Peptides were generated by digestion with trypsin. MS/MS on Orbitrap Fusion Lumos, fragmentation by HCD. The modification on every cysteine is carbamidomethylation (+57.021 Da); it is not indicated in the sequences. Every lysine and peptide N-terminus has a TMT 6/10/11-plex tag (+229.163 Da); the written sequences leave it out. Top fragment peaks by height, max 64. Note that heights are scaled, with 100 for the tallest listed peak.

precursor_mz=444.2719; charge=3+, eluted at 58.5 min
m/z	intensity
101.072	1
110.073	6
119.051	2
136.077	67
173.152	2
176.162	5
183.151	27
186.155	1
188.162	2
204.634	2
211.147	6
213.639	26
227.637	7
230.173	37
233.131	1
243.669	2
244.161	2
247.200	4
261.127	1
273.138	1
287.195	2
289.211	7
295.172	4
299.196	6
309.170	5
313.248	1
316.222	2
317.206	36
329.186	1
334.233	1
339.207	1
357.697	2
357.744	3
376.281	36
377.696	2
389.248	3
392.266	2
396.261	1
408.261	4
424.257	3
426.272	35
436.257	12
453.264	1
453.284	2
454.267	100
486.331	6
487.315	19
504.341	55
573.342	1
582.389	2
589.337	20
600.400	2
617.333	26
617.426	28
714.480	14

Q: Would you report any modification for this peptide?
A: None to report.

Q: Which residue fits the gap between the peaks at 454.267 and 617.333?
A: Gap: 163.066 | Match: tyrosine (Y) | Residue mass: 163.063

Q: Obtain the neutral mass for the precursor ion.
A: 1329.794 Da, which is the difference m/z − 1.00728 multiplied by 3.

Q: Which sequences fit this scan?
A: SHYPLQK (firm, 99%)

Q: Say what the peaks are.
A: 101.07 Imm-Q; 110.07 Imm-H; 136.08 Imm-Y; 183.15 internal PL-CO; 211.15 internal PL; 227.64 b2²⁺; 230.17 cleaved tag; 233.13 internal YP-CO; 244.16 y2-NH3²⁺; 261.13 internal YP; 289.21 a1; 309.17 b3²⁺; 317.21 b1; 339.21 internal PLQ; 357.70 b4²⁺; 357.74 y4²⁺; 376.28 y1; 426.27 a2; 436.26 b2-H2O; 454.27 b2; 486.33 y2-H2O; 487.32 y2-NH3; 504.34 y2; 589.34 a3; 600.40 y3-NH3; 617.33 b3; 617.43 y3; 714.48 y4

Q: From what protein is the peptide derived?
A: Aminomethyltransferase (gcvT, B8FT33), residues 299 to 305.

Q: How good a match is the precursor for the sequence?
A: The calculated value is m/z 444.2676, and the resulting error is +9.6 ppm.